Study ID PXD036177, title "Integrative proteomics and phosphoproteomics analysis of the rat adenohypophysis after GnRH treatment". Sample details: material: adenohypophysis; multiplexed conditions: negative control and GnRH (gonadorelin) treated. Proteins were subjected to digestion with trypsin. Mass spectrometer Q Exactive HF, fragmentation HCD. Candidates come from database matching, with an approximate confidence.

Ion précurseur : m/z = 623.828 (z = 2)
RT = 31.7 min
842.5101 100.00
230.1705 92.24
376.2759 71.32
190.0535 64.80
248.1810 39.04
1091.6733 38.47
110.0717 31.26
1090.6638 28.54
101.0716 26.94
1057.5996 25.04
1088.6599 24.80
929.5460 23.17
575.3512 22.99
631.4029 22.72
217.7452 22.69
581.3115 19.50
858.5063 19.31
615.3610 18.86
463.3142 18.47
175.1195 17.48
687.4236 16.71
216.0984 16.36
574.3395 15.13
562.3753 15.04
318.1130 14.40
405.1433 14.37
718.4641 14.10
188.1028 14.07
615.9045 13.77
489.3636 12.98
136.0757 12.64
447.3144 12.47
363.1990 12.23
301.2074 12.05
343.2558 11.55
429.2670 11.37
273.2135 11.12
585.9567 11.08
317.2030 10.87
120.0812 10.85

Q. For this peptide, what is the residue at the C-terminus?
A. Arginine [R].

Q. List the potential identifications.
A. (+42.01)-M(+15.99)QSPAVLVTSR
Reliability: 0.99

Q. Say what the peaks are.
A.
842.51	y8
190.05	b1
101.07	imm. Q
1057.60	y10
929.55	y9
575.35	y5
175.12	y1
318.11	b2
405.14	b3
363.20	y3

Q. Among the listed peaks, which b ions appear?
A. b1, b2 and b3.

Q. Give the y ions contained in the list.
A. y1, y3, y5, y8, y9 and y10.

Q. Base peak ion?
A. m/z 842.5101 is labelled y8, which refers to the last 8 residues (PAVLVTSR), charge 1+.